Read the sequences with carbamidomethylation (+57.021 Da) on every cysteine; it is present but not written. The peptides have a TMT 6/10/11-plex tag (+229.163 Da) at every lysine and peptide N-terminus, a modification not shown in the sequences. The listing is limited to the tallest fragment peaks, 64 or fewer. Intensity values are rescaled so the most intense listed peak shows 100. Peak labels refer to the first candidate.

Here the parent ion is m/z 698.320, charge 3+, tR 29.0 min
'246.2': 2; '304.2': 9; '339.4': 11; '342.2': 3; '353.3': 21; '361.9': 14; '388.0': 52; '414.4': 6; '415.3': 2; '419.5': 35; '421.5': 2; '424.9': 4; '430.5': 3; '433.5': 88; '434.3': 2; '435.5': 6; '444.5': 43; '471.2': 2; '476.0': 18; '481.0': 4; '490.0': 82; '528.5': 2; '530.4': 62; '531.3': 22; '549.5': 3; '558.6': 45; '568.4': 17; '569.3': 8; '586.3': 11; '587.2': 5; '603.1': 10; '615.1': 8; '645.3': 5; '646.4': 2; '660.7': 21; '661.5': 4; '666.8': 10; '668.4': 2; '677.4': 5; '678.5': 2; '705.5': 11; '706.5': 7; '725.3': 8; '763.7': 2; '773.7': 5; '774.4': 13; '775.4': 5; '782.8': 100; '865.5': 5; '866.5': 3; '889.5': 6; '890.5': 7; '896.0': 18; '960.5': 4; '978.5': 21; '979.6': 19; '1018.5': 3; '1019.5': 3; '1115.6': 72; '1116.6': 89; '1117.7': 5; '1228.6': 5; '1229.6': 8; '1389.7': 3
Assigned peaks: y2 +ER = 304.2, y4 +PE = 530.4, y5 +D = 645.3, y6 +E = 774.4, y6²⁺ = 388.0, y7 +D = 889.5, y8 +E = 1018.5, y9 +P = 1115.6, y9²⁺ = 558.6, y10 +L = 1228.6, y10²⁺ = 615.1, b2 +PS = 414.4, b4 +PG = 568.4, b5 +H = 705.5, b5²⁺ = 353.3, b6 +C = 865.5, b7 +L = 978.5, b7²⁺ = 490.0, b9²⁺ +PE = 603.1, b10²⁺ +D = 660.7, b12²⁺ +ED = 782.8, y9-H2O²⁺ = 549.5, b6²⁺ or y3 = 433.5, y4 M+1 = 531.3, b4 M+1 = 569.3, y5 M+1 = 646.4, y6 M+1 = 775.4, b6 M+1 = 866.5
Peptide candidates:
  PSPGHCLPEDEDPEER, near certain
Modified residues: only the fixed ones | Molecular formula: C84[13C]4H134N23[15N]O33S | Intensity explained: 66% | Cleavages seen: 11 of 15 | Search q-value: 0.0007 | From protein: RNA polymerase II-associated protein 1 (RPAP1, Q9BWH6) | Protein's organism: Homo sapiens | Measured neutral mass: 2091.938 Da | Stretches of unproven order: P1-S2, P3-G4, P13-E14, E15-R16

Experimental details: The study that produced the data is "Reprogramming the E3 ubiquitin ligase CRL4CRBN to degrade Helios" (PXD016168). The origin of the sample is Homo sapiens. Sample conditions: run type: fraction series; strain: Jurkat; material: cells; health: T-cell acute lymphoblastic leukemia cell line; time: 4 hours; tmt channels: vehicle (DMSO) x3, ALV1 1 µM, ALV2 1 µM; fraction: 13. The proteins underwent trypsin digestion. Instrument and fragmentation method: Orbitrap Fusion Lumos, CID. Fragment tolerance: 0.5 m/z.